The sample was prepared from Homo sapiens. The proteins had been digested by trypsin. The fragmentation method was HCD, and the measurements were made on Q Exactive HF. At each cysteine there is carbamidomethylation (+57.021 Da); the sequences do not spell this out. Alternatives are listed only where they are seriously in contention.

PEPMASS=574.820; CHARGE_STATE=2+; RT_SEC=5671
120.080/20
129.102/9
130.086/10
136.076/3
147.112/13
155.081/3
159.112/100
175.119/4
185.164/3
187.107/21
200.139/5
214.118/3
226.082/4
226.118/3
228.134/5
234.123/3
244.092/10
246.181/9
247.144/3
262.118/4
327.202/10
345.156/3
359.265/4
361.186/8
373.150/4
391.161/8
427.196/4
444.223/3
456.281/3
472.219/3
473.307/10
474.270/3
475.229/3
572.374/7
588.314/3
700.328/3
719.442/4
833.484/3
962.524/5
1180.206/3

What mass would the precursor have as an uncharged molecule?
Result 1147.625 Da; calc: (m/z − 1.00728) × 2.

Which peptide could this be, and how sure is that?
{"SVENFVNLVK": "almost certain, 99%"}

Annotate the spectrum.
120.08 -> immonium F, 129.10 -> y1-H2O, 130.09 -> y1-NH3, 147.11 -> y1, 159.11 -> a2, 187.11 -> b2, 200.14 -> internal NL-CO, 214.12 -> internal VN, 226.08 -> internal EN-H2O, 228.13 -> internal NL, 234.12 -> internal NF-CO, 244.09 -> internal EN, 246.18 -> y2, 247.14 -> internal FV, 262.12 -> internal NF, 327.20 -> internal VNL, 359.27 -> y3, 361.19 -> internal NFV, 373.15 -> internal ENF-H2O, 391.16 -> internal ENF, 456.28 -> y4-NH3, 473.31 -> y4, 474.27 -> internal FVNL, 475.23 -> internal NFVN, 572.37 -> y5, 719.44 -> y6, 833.48 -> y7, 962.52 -> y8

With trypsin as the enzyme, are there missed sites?
There are none.

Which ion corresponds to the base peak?
The ion at m/z 159.112 is a2, corresponding to the first 2 residues (SV), charge 1+, minus CO.

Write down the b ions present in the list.
b2.